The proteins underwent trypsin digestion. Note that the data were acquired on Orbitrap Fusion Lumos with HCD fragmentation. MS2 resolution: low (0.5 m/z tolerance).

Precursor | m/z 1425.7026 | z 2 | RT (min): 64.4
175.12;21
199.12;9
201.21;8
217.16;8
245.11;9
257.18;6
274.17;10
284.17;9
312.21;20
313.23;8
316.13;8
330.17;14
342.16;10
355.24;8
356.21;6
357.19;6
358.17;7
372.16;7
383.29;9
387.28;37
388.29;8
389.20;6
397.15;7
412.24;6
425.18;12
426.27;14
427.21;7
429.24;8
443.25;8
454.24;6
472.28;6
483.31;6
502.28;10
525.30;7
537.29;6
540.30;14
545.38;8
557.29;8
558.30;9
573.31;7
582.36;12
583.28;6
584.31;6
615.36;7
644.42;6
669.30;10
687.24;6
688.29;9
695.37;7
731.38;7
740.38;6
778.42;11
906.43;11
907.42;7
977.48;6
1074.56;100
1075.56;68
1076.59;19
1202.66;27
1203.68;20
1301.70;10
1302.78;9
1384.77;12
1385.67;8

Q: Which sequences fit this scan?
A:
#1 ESLLDEAQGADC[+57.0215]LM[+15.9949]VKPAGAYLDIVR (99%)

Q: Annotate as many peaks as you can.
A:
* 1074.56 = y_10
* 1075.56 = y_10 M+1
* 387.28 = y_3
* 1202.66 = y_11
* 175.12 = y_1
* 312.21 = b_3-H2O
* 1203.68 = y_11 M+1
* 330.17 = b_3
* 540.30 = b_5-H2O
* 425.18 = b_4-H2O
* 906.43 = y_8
* 778.42 = y_6
* 1301.70 = y_12
* 669.30 = b_6-H2O
* 274.17 = y_2
* 502.28 = y_4
* 1302.78 = y_12 M+1
* 199.12 = b_2-H2O
* 558.30 = b_5
* 443.25 = b_4
* 217.16 = b_2
* 388.29 = y_3 M+1
* 615.36 = y_5
* 907.42 = y_8 M+1
* 257.18 = y_2-NH3
* 740.38 = b_7-H2O
* 687.24 = b_6
* 977.48 = y_9